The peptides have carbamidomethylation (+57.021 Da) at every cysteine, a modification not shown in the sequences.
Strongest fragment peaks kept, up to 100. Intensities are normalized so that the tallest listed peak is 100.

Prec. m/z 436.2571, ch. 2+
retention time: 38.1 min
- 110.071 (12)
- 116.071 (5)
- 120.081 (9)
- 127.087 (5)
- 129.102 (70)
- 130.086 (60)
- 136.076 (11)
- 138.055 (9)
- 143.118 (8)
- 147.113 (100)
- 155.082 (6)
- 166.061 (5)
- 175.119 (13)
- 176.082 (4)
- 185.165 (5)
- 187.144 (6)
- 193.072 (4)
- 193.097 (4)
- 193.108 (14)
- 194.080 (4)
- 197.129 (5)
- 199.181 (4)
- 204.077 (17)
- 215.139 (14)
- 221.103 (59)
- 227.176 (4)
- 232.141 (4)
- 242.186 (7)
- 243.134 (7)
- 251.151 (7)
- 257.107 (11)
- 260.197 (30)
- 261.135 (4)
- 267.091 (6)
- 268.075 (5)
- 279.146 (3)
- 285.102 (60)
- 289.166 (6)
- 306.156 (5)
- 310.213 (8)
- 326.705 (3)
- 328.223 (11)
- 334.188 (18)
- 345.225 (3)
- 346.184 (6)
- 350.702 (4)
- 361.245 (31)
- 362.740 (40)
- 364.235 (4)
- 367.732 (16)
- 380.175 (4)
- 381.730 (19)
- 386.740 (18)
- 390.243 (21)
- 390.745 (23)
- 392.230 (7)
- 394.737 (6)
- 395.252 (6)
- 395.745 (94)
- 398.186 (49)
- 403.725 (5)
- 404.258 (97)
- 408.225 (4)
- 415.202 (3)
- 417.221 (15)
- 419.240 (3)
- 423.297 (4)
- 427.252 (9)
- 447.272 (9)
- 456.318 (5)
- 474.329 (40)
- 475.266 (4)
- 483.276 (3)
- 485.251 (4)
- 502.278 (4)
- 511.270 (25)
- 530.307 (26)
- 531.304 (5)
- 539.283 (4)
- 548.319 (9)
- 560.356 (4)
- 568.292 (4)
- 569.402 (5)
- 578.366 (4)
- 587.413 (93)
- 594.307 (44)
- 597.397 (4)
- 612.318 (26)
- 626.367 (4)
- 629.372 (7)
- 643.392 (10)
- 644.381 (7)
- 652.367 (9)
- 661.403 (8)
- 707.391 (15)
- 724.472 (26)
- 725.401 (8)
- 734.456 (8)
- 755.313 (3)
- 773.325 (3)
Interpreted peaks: 147.11 = y1 +K; 260.20 = y2 +L; 361.25 = y3 +T; 474.33 = y4 +L; 587.41 = y5 +L; 724.47 = y6 +H; 362.74 = y6++; 285.10 = b2 +M[+15.9949]H; 398.19 = b3 +L; 511.27 = b4 +L; 612.32 = b5 +T; 725.40 = b6 +L; 129.10 = y1-H2O; 130.09 = y1-NH3; 242.19 = y2-H2O; 456.32 = y4-H2O; 569.40 = y5-H2O; 221.10 = b2-CH4SO; 267.09 = b2-H2O; 334.19 = b3-CH4SO; 380.18 = b3-H2O; 447.27 = b4-CH4SO; 548.32 = b5-CH4SO; 594.31 = b5-H2O; 661.40 = b6-CH4SO; 707.39 = b6-H2O; 257.11 = a2; 483.28 = a4; 404.26 = parent-CH4SO++; 427.25 = parent-H2O++; 187.14 = internal-LT-CO; 197.13 = internal-LT-H2O; 199.18 = internal-LL-CO; 215.14 = internal-LT; 227.18 = internal-LL; 251.15 = internal-HL; 310.21 = internal-LLT-H2O; 328.22 = internal-LLT; 364.24 = internal-HLL; 110.07 = immonium H
Proposed sequence: M[+15.9949]HLLTLK
Conf.: 99%
Formula: C39H70N10O10S
Precursor error: -0.1 ppm
Explained intensity: 66%
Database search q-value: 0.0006
Protein match: Microfibril-associated glycoprotein 4 (MFAP4, P55083)
Position in protein: 117-123
Taxon: Homo sapiens
Cleavage: one end was not made by the enzyme

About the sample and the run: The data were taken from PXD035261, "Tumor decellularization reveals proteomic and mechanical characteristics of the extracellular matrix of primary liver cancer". The sample was sourced from Homo sapiens. Proteins were proteolysed with trypsin. The peptide ions were fragmented by HCD; the mass spectrometer was Orbitrap Fusion Lumos.